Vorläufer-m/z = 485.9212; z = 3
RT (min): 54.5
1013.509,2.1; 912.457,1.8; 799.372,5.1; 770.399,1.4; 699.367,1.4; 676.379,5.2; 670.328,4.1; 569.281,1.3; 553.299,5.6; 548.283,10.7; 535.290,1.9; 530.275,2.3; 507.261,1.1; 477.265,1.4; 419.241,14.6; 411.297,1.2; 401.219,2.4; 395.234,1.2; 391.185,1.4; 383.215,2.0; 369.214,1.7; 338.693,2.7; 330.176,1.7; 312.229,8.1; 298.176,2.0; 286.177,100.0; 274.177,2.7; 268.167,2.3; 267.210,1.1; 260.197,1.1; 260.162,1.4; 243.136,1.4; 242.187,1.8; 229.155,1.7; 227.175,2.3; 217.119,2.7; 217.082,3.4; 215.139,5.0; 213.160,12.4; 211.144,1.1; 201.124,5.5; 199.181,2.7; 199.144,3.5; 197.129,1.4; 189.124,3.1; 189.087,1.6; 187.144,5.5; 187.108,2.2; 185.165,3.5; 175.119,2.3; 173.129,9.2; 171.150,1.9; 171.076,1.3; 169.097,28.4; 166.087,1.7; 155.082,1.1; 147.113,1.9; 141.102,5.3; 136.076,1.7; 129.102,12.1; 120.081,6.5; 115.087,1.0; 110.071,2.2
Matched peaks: 175.119 y1 | 383.215 y3 | 569.281 y5 | 670.328 y6 | 799.372 y7 | 912.457 y8 | 1013.509 y9 | 507.261 y9^2 | 217.082 b2 | 391.185 y7-H2O^2 | 189.087 a2 | 110.071 immonium H
Hits:
1. TDIITIETADHAR	90%
Chemical formula: C61H102N18O23
Mass error: +3.6 ppm
Bond coverage: 8 of 12
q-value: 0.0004
Source protein: Major vault protein (mvp, Q6P3L0)
Position in protein: 538-550
Protein's organism: Danio rerio
Observed mass: 1454.742 Da
Specificity: one end was not made by the enzyme
Order not fixed by the main ion series: T1-D2, A9-D10, H11-A12

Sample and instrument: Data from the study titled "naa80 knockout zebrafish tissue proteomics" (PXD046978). organism=Danio rerio. Sample conditions: material: gut; genotype: wild type. Proteolysis was carried out with trypsin. Run on Orbitrap Exploris 480, fragmented with HCD.